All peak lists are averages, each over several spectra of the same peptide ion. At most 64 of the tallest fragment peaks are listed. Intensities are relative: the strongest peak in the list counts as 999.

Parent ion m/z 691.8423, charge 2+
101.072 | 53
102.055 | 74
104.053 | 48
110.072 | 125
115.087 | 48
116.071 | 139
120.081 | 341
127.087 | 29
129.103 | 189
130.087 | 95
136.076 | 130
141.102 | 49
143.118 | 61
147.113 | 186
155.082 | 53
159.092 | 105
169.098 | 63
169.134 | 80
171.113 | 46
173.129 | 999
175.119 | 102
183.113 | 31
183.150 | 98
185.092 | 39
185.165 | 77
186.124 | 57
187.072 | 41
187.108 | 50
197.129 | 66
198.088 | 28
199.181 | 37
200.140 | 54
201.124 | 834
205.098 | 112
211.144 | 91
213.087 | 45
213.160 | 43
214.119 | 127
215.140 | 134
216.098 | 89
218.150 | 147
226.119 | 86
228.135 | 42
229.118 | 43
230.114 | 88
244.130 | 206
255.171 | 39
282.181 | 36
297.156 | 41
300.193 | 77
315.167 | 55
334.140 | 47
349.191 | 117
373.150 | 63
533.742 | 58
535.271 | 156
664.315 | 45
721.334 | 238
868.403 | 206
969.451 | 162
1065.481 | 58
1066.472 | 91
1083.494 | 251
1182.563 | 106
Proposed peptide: SLVNTFGEWMAK (confidence 0.99)
Calculated monoisotopic mass: 1381.6700 Da
Explained intensity: 73%
Backbone bonds with an ion: 10 of 11
Organism: Escherichia coli
Stretches of unproven order: S1-L2
Labelled peaks: 147.113: y1 | 218.150: y2 | 349.191: y3 | 535.271: y4 | 664.315: y5 | 721.334: y6 | 868.403: y7 | 969.451: y8 | 1083.494: y9 | 1182.563: y10 | 201.124: b2 | 300.193: b3 | 129.103: y1-H2O | 130.087: y1-NH3 | 200.140: y2-H2O | 1065.481: y9-H2O | 1066.472: y9-NH3 | 533.742: y9-NH3++ | 183.113: b2-H2O | 282.181: b3-H2O | 173.129: a2 | 185.165: internal LV-CO | 186.124: internal VN-CO | 187.072: internal GE | 198.088: internal NT-H2O | 205.098: internal FG | 213.160: internal LV | 214.119: internal VN | 216.098: internal NT | 297.156: internal VNT-H2O | 315.167: internal VNT | 334.140: internal FGE | 373.150: internal GEW | 102.055: immonium E | 104.053: immonium M | 120.081: immonium F | 159.092: immonium W

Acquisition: The sample analysed here came from Escherichia coli. The data were collected using HCD fragmentation.